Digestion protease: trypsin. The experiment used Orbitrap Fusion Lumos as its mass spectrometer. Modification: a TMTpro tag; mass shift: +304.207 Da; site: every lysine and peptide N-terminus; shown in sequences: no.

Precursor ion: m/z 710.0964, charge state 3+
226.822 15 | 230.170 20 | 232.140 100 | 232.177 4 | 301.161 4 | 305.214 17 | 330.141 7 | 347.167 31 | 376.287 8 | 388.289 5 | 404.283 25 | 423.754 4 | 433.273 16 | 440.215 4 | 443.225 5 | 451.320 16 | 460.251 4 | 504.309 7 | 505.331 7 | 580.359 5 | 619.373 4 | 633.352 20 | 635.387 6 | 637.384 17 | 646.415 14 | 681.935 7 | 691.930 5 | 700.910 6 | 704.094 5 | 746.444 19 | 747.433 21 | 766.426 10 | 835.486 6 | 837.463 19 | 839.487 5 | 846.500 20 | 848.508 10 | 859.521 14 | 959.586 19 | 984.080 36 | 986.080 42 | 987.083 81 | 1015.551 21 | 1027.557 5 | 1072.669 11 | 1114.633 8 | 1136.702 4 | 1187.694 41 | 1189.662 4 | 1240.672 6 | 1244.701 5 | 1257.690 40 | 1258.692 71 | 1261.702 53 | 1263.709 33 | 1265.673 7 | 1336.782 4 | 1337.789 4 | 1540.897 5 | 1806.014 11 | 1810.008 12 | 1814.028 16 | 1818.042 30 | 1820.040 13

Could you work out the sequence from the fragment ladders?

A neutral mass of 2127.267 Da follows from the precursor at m/z 710.0964 with charge 3+.

y ladder, read from the C-terminal end, beginning with water plus a proton (19.018):
y1 451.320: +432.302 = K(+304.21)
y2 580.359: +129.039 = E
y3 637.384: +57.025 = G
y4 766.426: +129.042 = E
y5 837.463: +71.037 = A
What remains between the final y ion and the whole peptide (MH+)? 1290.81 = a gap that this step does not resolve

From the N-terminus, the b series, with one proton (1.007) as its origin:
b1 433.273: +432.266 = Q with the terminal +304.21
b2 504.309: +71.036 = A
b3 633.352: +129.043 = E
b4 746.444: +113.092 = L/I
b5 859.521: +113.077 = L/I

b 859.521 plus y 837.463 differs from the neutral mass plus two protons by 432.30 = K(+304.21)

Assigned peptide QAEILKAEGEK, theoretical mass 2127.272 Da. The ladders do not distinguish L from I.

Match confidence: 99%
Ion assignments: 305.214 -> cleaved tag | 433.273 -> b1 | 451.320 -> y1 | 504.309 -> b2 | 580.359 -> y2 | 619.373 -> y3-H2O | 633.352 -> b3 | 635.387 -> y6 2+ | 637.384 -> y3 | 646.415 -> b6 2+ | 681.935 -> b7 2+ | 691.930 -> y7 2+ | 704.094 -> p-H2O 3+ | 746.444 -> b4 | 766.426 -> y4 | 837.463 -> y5 | 839.487 -> b10 2+ | 848.508 -> y10 2+ | 859.521 -> b5